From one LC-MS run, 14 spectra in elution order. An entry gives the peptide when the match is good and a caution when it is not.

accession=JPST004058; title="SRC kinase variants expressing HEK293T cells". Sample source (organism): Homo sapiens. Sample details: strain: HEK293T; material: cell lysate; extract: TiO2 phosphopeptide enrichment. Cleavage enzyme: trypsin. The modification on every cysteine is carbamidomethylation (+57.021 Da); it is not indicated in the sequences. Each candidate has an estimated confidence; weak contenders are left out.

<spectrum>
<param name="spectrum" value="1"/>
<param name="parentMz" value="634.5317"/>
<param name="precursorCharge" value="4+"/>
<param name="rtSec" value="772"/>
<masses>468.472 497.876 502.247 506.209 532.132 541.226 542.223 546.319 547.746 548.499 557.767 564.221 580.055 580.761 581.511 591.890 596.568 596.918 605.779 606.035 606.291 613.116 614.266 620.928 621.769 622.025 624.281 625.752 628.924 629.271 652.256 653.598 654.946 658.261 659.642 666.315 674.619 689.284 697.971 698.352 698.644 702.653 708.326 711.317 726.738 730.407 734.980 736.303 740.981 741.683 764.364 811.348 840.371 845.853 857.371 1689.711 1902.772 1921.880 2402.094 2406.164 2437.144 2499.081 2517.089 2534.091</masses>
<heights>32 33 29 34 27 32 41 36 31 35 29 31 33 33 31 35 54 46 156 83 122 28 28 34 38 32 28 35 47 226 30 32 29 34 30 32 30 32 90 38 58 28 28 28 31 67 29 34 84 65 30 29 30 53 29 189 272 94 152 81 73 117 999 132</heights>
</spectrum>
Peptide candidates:
* QSVEASGHHTHHQSDS(+79.97)PSSVVNK [60%]
* QSVEASGHHTHHQS(+79.97)DSPSSVVNK [20%]
Localization is not certain.
Measured neutral mass: 2534.098 Da
Assigned peaks (first sequence):
y10-H2O++ 541.226
y5 546.319
y21++++ 580.761
y11++ 614.266
y19+++ 697.971
y7 730.407
y20+++ 740.981
b15-NH3++ 811.348
b17 1902.772

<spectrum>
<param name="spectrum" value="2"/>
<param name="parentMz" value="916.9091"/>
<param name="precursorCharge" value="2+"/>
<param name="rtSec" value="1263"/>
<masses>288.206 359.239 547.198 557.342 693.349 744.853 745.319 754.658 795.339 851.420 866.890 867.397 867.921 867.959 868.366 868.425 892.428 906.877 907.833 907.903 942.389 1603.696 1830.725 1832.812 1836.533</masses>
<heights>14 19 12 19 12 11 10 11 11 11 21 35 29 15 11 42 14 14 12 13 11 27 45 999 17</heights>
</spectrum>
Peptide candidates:
* AASPY(+79.97)SQRPAS(+79.97)PTAIR [45%]
* AASPYS(+79.97)QRPAS(+79.97)PTAIR [25%]
* AAS(+79.97)PYSQRPAS(+79.97)PTAIR [20%]
Localization is not certain.
Measured neutral mass: 1831.804 Da
Assigned peaks (first sequence):
y2 288.206
y3 359.239
y5 557.342
y12-NH3++ 745.319
p-H3PO4++ 867.921
p-H3PO4++ iso1 868.425
y8 892.428
p-H2O++ 907.903
y13 1603.696
p 1832.812

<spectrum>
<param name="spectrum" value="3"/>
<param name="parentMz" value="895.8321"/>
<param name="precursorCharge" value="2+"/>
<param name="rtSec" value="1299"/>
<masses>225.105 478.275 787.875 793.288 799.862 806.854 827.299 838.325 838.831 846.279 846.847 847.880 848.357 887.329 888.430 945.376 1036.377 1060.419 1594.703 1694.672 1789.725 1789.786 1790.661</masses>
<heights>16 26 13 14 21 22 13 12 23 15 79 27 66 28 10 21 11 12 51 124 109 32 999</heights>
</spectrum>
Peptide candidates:
* HS(+79.97)GPNSADS(+79.97)ANDGFVR [60%]
* HSGPNS(+79.97)ADS(+79.97)ANDGFVR [30%]
Localization is not certain.
Measured neutral mass: 1789.650 Da
Assigned peaks (first sequence):
y4 478.275
y15++ 827.299
b8 846.279
p-H3PO4++ 846.847
p-NH3++ 887.329
y8 945.376
y9 1060.419

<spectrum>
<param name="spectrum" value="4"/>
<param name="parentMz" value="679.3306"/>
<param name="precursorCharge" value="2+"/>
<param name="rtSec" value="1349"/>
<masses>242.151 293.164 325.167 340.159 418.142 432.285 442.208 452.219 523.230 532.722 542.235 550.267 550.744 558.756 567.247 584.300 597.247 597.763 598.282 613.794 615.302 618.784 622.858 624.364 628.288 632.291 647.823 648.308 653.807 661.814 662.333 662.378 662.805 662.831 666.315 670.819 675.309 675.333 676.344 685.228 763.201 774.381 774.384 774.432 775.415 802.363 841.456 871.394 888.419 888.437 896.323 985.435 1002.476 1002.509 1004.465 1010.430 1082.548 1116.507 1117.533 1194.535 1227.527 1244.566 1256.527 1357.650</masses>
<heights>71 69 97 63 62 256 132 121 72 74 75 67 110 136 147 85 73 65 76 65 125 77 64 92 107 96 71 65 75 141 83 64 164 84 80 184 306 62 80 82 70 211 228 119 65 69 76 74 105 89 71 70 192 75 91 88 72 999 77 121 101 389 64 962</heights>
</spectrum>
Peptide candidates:
* LQNNNVY(+79.97)TIAK [99%]
Cleavages seen: 7 of 10
Measured neutral mass: 1356.647 Da
Assigned peaks:
b2 242.151
y4 432.285
b4-H2O 452.219
y9++ 558.756
b5-NH3 567.247
y10-H2O++ 613.794
b6-NH3 666.315
p-NH3++ 670.819
y5 675.309
y6 774.381
y7-NH3 871.394
y7 888.419
y8-NH3 985.435
y8 1002.476
y9 1116.507
b10-NH3 1194.535
y10-NH3 1227.527
y10 1244.566
p 1357.650

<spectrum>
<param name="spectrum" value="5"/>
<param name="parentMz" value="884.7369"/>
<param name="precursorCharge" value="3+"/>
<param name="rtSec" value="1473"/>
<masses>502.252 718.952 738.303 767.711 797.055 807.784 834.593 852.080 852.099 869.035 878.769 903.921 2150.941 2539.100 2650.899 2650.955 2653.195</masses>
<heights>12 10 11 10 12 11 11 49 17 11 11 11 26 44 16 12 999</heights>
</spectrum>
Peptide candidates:
* IPATEQTNQVIEKASDS(+79.97)EEPEEK [25%]
* IPATEQTNQVIEKAS(+79.97)DSEEPEEK [25%]
* IPATEQT(+79.97)NQVIEKASDSEEPEEK [5%]
* IPAT(+79.97)EQTNQVIEKASDSEEPEEK [5%]
Localization is not certain.
Measured neutral mass: 2651.189 Da
Assigned peaks (first sequence):
y4 502.252
p-H3PO4+++ 852.080
b19 2150.941
y22 2539.100

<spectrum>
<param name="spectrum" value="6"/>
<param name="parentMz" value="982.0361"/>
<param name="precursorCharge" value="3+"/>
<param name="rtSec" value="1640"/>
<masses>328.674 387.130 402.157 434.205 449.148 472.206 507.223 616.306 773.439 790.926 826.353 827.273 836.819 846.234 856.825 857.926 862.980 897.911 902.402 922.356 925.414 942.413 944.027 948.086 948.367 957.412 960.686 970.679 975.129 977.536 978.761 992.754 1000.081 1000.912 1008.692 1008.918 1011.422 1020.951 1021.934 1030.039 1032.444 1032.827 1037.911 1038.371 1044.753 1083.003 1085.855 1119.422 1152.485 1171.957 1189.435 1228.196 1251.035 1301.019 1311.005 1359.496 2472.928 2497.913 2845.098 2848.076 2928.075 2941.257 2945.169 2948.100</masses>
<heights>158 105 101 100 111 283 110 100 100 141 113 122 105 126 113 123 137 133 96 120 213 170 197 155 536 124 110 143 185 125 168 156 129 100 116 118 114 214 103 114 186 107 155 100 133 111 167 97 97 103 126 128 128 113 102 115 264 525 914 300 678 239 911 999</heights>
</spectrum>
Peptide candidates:
* VEENPDADSDFDAKS(+79.97)S(+79.97)ADDEIEETR [25%]
* VEENPDADSDFDAKSS(+79.97)ADDEIEET(+79.97)R [10%]
* VEENPDADSDFDAKS(+79.97)SADDEIEET(+79.97)R [10%]
* VEENPDADS(+79.97)DFDAKSS(+79.97)ADDEIEETR [5%]
Localization is not certain.
Measured neutral mass: 2943.086 Da
Assigned peaks (first sequence):
b4 472.206
y22+++ 862.980
y21 2472.928

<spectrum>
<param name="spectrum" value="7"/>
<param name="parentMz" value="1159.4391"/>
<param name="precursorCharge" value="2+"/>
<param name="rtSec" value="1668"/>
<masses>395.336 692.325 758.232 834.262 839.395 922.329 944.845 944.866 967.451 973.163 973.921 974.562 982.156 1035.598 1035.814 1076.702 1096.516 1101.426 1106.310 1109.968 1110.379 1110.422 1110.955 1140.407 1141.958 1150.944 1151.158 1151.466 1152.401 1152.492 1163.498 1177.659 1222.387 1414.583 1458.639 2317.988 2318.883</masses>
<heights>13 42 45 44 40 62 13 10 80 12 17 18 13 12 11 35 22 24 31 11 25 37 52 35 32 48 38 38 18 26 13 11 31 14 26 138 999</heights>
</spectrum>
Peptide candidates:
* VVDYSQFQESDDADEDY(+79.97)GR [85%]
Cleavages seen: 5 of 18
Measured neutral mass: 2316.864 Da
Assigned peaks:
b6 692.325
y6 834.262
b7 839.395
b8 967.451
y10 1222.387

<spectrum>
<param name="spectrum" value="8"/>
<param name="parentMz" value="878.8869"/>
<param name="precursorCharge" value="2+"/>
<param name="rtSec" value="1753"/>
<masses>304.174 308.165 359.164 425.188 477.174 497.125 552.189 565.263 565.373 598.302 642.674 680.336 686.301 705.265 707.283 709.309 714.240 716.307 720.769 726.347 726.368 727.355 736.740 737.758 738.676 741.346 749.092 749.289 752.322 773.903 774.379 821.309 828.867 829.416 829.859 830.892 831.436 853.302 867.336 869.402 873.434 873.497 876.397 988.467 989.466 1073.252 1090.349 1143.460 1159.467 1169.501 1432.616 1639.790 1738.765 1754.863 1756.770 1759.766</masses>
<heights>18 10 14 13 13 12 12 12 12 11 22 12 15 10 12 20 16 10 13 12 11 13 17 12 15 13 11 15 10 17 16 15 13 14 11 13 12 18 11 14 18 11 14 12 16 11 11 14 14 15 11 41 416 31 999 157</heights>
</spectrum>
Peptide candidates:
* EPVY(+79.97)SLDFQHGTAGR [70%]
* EPVYS(+79.97)LDFQHGTAGR [15%]
Localization is not certain.
Measured neutral mass: 1755.759 Da
Assigned peaks (first sequence):
b3-H2O 308.165
y6 598.302
y12++ 716.307
y7 726.368
y8 873.434
y9 988.467
b9 1159.467
p 1756.770

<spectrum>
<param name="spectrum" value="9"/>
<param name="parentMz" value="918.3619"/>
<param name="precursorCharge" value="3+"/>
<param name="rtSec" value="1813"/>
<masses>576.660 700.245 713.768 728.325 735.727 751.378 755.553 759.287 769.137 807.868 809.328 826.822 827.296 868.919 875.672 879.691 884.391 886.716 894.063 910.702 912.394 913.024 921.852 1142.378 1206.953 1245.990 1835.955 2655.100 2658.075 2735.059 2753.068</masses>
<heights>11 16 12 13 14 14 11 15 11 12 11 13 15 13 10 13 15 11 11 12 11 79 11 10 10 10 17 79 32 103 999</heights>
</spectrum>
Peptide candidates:
* ENVEY(+79.97)IEREES(+79.97)DGEYDEFGRK [30%]
* ENVEY(+79.97)IEREESDGEY(+79.97)DEFGRK [25%]
* ENVEYIEREES(+79.97)DGEY(+79.97)DEFGRK [5%]
Localization is not certain.
Measured neutral mass: 2752.064 Da
Assigned peaks (first sequence):
y6 751.378
b12++ 827.296
p 2753.068

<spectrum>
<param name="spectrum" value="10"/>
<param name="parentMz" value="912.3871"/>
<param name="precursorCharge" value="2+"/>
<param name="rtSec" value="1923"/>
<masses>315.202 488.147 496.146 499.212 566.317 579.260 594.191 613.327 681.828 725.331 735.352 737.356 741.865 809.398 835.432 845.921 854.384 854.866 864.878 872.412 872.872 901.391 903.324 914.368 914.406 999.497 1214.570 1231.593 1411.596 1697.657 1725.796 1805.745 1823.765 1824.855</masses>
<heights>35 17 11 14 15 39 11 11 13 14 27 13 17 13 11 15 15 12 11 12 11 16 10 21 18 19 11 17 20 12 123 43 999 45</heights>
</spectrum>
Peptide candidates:
* DDGSSMSFYVRPS(+79.97)PAK [90%]
Cleavages seen: 7 of 15
Measured neutral mass: 1822.760 Da
Assigned peaks:
y3 315.202
y5 579.260
y11++ 681.828
y12++ 725.331
y6 735.352
y15++ 854.866
y10-NH3 1214.570
y10 1231.593
b13-H3PO4 1411.596
p 1823.765

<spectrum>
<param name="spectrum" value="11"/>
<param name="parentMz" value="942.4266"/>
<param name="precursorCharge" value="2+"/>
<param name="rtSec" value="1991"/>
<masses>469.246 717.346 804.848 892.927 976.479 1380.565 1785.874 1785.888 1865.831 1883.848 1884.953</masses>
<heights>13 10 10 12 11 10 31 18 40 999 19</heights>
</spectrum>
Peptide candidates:
* FKVESEQQY(+79.97)FEIEK [60%]
Measured neutral mass: 1882.839 Da
Assigned peaks:
b12++ 804.848
b8 976.479
y10 1380.565
p 1883.848

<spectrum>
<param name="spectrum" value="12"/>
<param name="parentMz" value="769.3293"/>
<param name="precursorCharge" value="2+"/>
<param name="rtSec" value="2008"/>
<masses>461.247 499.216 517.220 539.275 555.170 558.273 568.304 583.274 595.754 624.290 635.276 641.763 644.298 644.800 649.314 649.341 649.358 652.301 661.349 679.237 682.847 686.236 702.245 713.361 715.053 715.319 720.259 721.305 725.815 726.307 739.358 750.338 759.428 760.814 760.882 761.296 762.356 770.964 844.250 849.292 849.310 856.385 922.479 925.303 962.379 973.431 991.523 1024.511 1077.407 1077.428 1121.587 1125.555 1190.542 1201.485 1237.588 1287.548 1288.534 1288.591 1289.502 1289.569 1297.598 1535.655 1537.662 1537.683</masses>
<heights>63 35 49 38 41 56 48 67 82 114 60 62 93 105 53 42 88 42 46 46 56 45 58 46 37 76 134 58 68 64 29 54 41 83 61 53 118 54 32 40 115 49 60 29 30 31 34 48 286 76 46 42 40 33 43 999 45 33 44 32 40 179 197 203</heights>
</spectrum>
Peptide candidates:
* SYPLDLEGGSEY(+79.97)K [99%]
Cleavages seen: 7 of 12
Measured neutral mass: 1536.644 Da
Assigned peaks:
b4 461.247
y10++ 595.754
y11-H2O++ 635.276
y6-H2O 702.245
y6 720.259
y12++ 725.815
p-NH3++ 760.814
y7 849.310
y8 962.379
y9 1077.407
y11 1287.548

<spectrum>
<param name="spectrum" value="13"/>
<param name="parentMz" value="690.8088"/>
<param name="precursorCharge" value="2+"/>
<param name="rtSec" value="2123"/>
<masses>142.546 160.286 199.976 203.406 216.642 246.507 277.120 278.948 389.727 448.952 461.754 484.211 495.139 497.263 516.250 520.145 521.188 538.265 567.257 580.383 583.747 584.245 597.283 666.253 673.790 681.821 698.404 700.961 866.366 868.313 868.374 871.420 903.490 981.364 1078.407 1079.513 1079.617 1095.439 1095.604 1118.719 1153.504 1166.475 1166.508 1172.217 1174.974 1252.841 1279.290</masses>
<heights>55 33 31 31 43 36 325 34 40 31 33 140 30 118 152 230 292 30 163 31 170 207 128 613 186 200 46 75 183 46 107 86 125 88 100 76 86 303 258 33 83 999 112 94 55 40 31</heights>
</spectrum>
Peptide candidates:
* TLANDSIFEY(+79.97)K [90%]
Cleavages seen: 4 of 10
Measured neutral mass: 1379.603 Da
Assigned peaks:
int(FEY(+79.97)) 520.145
y9++ 583.747
y9++ iso1 584.245
y4 666.253
y6 866.366
y8-NH3 1078.407
y8 1095.439
y9 1166.475

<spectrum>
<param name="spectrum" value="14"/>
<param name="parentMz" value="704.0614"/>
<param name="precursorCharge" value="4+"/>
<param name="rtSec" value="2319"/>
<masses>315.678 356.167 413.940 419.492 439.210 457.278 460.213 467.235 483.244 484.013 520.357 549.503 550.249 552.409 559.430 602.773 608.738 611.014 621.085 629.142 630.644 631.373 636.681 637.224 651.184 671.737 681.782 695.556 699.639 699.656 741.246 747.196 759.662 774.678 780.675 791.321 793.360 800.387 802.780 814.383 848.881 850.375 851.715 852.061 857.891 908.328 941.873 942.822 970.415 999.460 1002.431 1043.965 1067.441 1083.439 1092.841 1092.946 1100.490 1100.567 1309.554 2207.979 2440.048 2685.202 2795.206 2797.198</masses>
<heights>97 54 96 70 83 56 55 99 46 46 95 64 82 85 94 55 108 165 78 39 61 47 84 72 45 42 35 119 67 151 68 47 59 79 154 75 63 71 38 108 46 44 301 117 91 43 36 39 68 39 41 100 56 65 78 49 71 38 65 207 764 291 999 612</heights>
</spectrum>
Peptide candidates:
* EMITMLHY(+79.97)DLLHHPY(+79.97)EPSGNKK [85%]
Cleavages seen: 7 of 21
Measured neutral mass: 2812.216 Da
Assigned peaks:
y6++ 315.678
b3-H2O 356.167
y9++ 550.249
y13++ 800.387
b13-H2O++ 848.881
y20+++ 851.715
b13++ 857.891
y15-H2O++ 970.415
y8 1002.431
b16-H2O++ 1083.439
b10-H2O 1309.554
y17 2207.979
y19 2440.048